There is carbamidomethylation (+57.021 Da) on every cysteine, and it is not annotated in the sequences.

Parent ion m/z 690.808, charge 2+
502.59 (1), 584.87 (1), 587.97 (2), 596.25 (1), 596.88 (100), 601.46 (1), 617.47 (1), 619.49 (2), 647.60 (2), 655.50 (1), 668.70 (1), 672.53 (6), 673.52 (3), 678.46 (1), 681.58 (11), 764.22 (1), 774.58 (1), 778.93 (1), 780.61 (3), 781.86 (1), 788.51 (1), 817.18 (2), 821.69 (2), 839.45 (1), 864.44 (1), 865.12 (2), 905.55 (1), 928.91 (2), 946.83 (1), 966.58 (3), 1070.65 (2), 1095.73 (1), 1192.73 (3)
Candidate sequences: {"GMPEGEYDLGGQK": "99%"}
Mods: none
Chemical formula: C58H89N15O22S
Share of listed intensity explained: 74%
Bond coverage: 3 of 12
Protein match: N-acetylglucosamine-6-phosphate deacetylase (nagA, A0A0H3K7G5)
Residues: 290-302
Neutral mass: 1379.601 Da
Explained peaks: 596.88 (y11++), 681.58 (p-H2O++), 966.58 (y9), 780.61 (y7), 1192.73 (y11), 587.97 (y11-H2O++)

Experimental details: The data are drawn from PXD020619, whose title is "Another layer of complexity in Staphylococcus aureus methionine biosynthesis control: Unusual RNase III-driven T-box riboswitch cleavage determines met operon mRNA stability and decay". The sample comes from Staphylococcus aureus subsp. aureus str. Newman. Recorded for this sample: strain: Newman; material: cells; medium: chemically defined medium without methionine; treatment: methionine addition after methionine deprivation; dose: 10 mM methionine. Digestion: trypsin. Fragments were measured at unit resolution, so match them within 0.5 m/z.